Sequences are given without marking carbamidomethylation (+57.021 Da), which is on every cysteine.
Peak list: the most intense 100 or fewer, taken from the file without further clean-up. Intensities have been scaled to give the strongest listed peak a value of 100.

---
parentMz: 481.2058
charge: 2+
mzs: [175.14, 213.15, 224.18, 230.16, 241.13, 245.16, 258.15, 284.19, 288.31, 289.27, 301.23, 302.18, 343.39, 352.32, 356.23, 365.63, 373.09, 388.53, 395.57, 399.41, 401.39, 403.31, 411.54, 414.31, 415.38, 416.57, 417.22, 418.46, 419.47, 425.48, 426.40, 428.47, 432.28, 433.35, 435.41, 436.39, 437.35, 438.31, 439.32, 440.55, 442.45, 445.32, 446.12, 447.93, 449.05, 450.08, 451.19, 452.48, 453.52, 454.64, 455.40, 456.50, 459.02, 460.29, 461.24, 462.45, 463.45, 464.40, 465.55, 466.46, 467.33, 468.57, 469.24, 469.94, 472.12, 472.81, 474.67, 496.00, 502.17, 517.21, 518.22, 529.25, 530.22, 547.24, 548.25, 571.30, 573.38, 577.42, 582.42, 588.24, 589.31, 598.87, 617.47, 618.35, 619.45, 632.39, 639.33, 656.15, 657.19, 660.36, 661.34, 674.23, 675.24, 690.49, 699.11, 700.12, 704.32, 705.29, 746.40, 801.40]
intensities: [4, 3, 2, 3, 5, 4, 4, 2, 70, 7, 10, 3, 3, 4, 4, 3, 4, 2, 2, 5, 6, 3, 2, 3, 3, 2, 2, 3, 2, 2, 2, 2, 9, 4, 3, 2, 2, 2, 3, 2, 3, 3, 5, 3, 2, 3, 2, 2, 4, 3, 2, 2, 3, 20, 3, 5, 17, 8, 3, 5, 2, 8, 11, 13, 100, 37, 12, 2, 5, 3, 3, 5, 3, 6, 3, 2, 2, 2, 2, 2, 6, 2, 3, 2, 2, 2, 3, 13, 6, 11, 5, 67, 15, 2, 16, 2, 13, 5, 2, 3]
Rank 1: CPDEGDLR
Match probability: 0.99
Other possibilities: n/a
Explained intensity: 49%
Backbone bonds with an ion: 7 of 7
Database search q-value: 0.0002
Observed mass: 960.397 Da
Residues whose order the peaks leave open: none
Peak identities: 175.14 y1, 230.16 a2, 258.15 b2, 288.31 y2, 373.09 b3, 403.31 y3, 460.29 y4, 461.24 y4 isotope, 472.12 precursor-H2O++, 502.17 b4, 571.30 y5-H2O, 589.31 y5, 656.15 b6-H2O, 657.19 b6-H2O isotope, 674.23 b6, 675.24 b6 isotope, 704.32 y6, 705.29 y6 isotope, 801.40 y7

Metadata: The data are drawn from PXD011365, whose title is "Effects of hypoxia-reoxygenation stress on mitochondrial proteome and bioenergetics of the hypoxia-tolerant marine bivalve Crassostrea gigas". In terms of species, the sample is from Magallana gigas. Conditions of this sample: material: gill mitochondria; extract: phosphoprotein-enriched mitochondrial proteins. Cleaved with trypsin. MS2 resolution: low (0.5 m/z tolerance).